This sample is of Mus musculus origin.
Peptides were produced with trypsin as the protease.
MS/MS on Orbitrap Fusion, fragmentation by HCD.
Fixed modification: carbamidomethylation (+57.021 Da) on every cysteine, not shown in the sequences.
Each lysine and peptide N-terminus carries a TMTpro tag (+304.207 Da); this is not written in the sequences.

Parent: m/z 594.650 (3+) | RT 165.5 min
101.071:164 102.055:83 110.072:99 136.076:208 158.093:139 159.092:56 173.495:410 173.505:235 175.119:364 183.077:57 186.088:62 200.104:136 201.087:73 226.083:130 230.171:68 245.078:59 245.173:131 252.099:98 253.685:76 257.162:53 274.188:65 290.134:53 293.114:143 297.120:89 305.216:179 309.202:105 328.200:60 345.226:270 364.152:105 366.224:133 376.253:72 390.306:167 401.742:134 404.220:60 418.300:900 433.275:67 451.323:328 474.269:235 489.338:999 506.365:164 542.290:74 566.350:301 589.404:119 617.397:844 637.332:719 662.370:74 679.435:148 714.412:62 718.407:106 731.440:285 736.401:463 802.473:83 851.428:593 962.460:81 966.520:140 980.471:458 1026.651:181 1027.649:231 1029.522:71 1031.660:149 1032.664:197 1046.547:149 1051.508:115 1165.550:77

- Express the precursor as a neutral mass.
  Computed: 1780.928 Da. Method: (m/z − 1.00728) × 3.

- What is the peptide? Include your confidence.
  LAQNAEDVYEAVR
Probability correct: 99%

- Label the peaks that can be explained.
  101.071 immonium Q, 102.055 immonium E, 136.076 immonium Y, 158.093 y1-NH3, 175.119 y1, 183.077 internal AE-H2O, 186.088 internal NA, 200.104 internal AQ, 201.087 internal AE, 245.078 internal ED, 257.162 y2-NH3, 274.188 y2, 293.114 internal YE, 305.216 whole tag, 328.200 y3-NH3, 345.226 y3, 364.152 internal YEA, 390.306 a1, 418.300 b1, 474.269 y4, 489.338 b2, 589.404 a3, 617.397 b3, 637.332 y5, 714.412 b4-NH3, 731.440 b4, 736.401 y6, 802.473 b5, 851.428 y7, 962.460 y8-H2O, 980.471 y8, 1029.522 b7-NH3, 1046.547 b7, 1051.508 y9, 1165.550 y10

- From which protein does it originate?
  Serine protease HTRA2, mitochondrial (Htra2, Q9JIY5), residues 420 to 432.